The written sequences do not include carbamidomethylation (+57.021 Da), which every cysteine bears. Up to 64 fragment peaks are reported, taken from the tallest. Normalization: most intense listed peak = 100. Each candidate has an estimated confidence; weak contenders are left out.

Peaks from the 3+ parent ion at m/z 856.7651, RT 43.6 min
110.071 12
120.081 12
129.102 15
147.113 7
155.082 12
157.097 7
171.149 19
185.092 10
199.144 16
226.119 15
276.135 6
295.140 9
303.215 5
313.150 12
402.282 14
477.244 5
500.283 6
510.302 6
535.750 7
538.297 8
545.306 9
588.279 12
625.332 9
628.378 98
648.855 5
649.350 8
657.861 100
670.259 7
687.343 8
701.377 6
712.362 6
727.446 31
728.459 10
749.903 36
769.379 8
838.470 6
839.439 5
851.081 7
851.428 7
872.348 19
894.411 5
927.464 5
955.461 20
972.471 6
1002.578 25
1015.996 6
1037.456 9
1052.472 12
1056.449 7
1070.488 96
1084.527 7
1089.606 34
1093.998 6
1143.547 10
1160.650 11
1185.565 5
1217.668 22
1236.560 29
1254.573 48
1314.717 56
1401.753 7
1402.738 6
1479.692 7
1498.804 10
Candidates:
* VVTTHSSGWDPSPGASFQVPEVRK: very high, 99%
Modified residues: none | Molecular formula: C114H174N32O36 | Mass error: -1.3 ppm | Explained intensity: 89% | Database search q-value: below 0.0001 | From protein: MAP6 domain-containing protein 1 (Map6d1, Q14BB9) | Taxon: Mus musculus | Measured neutral mass: 2567.273 Da
Fragment annotation: {"imm H": 110.071, "imm F": 120.081, "y1-H2O": 129.102, "y1": 147.113, "internal PG": 155.082, "internal PS-CO": 157.097, "a2": 171.149, "internal PS": 185.092, "b2": 199.144, "internal PGA": 226.119, "internal FQ": 276.135, "y2": 303.215, "internal SPGA": 313.150, "y3": 402.282, "a5": 510.302, "b10^2": 535.750, "b5": 538.297, "y9^2": 545.306, "internal PGASFQ": 588.279, "b6": 625.332, "y5": 628.378, "y12-H2O^2": 648.855, "y12-NH3^2": 649.350, "y12^2": 657.861, "y13^2": 701.377, "b7": 712.362, "y6": 727.446, "y14^2": 749.903, "b8": 769.379, "y7-NH3": 838.470, "p-NH3^3": 851.081, "a9": 927.464, "b9": 955.461, "y18^2": 972.471, "y8": 1002.578, "y19^2": 1015.996, "b10-H2O": 1052.472, "b10": 1070.488, "y20^2": 1084.527, "y9": 1089.606, "y10": 1160.650, "y22^2": 1185.565, "y11": 1217.668, "b12-H2O": 1236.560, "b12": 1254.573, "y12": 1314.717, "y13": 1401.753, "b15": 1479.692, "y14": 1498.804}

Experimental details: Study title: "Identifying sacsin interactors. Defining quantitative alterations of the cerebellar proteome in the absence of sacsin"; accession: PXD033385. Species listed for the study: Homo sapiens and Mus musculus. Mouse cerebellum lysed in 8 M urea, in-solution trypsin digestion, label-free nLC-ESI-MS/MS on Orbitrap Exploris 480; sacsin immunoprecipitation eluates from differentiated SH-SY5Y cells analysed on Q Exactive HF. Recorded for this sample: strain: C57BL/6; material: cerebellum; genotype: wild type; extract: whole tissue lysate (8 M urea); method: Orbitrap Exploris 480. Protein cleavage by trypsin. Fragmented by HCD.